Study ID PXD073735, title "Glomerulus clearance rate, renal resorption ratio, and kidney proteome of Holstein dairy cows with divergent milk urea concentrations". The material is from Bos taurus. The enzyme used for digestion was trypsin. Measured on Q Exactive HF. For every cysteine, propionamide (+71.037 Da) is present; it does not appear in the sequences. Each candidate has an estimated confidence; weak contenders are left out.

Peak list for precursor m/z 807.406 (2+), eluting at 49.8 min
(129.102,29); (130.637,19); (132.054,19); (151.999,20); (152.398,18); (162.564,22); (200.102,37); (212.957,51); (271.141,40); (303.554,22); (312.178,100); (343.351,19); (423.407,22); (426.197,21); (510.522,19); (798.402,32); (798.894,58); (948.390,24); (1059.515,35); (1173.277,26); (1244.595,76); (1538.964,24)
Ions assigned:
- y_2 +HR, 312.18
- y_9, 1059.52
- y_11 +GQ, 1244.60
- b_2 +QA, 200.10
- b_3 +A, 271.14
- prec-18^2, 798.40
- prec-17^2, 798.89
Call: QAAVGQGDFSLLDHR
Estimated probability: 90%
Mods: none; Cleavages seen: 5 of 14; Protein match: Protein SCO2 homolog, mitochondrial (SCO2, A6H784); Species: Bos taurus